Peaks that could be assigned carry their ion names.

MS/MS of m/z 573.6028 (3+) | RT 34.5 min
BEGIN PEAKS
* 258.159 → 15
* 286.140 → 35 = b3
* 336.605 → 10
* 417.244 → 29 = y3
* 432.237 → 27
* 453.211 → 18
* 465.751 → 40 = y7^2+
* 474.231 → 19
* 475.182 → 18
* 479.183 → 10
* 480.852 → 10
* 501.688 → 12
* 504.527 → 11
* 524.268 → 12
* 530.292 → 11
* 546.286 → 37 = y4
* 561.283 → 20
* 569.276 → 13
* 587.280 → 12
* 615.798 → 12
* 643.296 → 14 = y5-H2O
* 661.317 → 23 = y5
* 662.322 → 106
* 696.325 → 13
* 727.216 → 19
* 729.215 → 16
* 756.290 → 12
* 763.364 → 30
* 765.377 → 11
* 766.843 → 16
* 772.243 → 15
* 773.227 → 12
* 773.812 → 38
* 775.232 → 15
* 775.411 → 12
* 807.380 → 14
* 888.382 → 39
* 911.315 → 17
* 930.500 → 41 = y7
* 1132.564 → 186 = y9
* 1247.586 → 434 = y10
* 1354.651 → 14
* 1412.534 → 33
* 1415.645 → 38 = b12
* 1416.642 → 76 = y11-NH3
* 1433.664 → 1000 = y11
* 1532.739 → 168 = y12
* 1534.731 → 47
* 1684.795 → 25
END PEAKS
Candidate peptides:
1. DAVWDSDRIDEIER (very high)
Chemical formula: C72H111N21O28; Monoisotopic mass: 1717.7907 Da; Explained intensity: 74%; Source protein: Adenylosuccinate lyase (CCNA_02572, A0A0H3CCG5); Residues: 54-67; Precursor neutral mass: 1717.787 Da; Order not shown by the fragments: D1-A2, S6-D7, R8-I9, E13-R14

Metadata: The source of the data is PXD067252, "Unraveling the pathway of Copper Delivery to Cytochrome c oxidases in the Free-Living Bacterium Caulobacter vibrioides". The specimen is from Caulobacter vibrioides NA1000. Conditions of this sample: strain: NA1000; material: whole cells. Digestion of the proteins employed trypsin. Data acquired on timsTOF Pro.